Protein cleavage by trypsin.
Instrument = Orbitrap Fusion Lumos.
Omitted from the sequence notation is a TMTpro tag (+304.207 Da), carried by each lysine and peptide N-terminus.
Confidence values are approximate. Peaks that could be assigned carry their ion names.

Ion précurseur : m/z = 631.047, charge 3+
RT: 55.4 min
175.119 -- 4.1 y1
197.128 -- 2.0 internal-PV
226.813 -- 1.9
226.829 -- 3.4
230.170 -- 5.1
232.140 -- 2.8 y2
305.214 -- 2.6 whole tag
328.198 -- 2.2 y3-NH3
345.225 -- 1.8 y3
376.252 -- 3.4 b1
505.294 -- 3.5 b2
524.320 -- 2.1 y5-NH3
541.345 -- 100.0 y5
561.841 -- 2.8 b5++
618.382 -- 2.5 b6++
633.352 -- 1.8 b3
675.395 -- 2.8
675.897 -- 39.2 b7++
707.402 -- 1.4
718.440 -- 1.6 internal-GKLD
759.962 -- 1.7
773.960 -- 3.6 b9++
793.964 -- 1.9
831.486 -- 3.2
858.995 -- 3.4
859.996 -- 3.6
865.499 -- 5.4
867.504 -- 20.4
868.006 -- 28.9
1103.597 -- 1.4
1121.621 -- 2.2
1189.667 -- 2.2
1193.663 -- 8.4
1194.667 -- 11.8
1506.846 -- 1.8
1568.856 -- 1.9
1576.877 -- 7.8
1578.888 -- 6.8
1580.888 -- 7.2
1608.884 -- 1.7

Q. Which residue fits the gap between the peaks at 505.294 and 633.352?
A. Gap of 128.058 observed, consistent with residue mass 128.059 for glutamine (Q).

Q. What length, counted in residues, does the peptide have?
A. Its length is 12 residues.

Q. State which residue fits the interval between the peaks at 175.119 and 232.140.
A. Peak-to-peak difference 57.021; matches glycine (G), residue mass 57.021.

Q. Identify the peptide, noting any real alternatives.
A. AEQGKLDPVIGR
P(correct): 99%
Other candidates: n/a

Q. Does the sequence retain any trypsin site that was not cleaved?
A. 1 (after K5).

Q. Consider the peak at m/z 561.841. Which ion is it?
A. The peak at m/z 561.841 is b5++: the first 5 residues (AEQGK), charge 2+.